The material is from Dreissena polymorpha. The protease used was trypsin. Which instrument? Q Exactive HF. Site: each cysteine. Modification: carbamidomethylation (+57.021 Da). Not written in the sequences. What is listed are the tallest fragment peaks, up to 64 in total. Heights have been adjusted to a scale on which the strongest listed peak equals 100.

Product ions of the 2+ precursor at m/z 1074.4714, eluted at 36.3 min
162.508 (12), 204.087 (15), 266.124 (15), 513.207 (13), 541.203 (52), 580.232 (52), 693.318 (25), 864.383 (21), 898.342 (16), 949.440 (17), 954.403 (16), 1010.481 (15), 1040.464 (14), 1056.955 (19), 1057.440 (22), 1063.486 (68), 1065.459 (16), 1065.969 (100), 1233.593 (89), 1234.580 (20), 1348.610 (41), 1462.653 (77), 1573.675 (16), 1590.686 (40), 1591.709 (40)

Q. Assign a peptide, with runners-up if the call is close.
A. QYEHQNDGINQQLGGCMR (firm, 99%)

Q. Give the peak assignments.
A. 580.232 -> y5 | 693.318 -> y6 | 949.440 -> y8 | 1063.486 -> y9 | 1233.593 -> y11 | 1348.610 -> y12 | 1462.653 -> y13 | 1590.686 -> y14 | 864.383 -> y15²⁺ | 1573.675 -> y14-NH3 | 541.203 -> b4-NH3 | 898.342 -> b7-NH3 | 1065.459 -> precursor-H2O²⁺ | 1065.969 -> precursor-NH3²⁺ | 266.124 -> internal-HQ

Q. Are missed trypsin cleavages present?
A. There are none.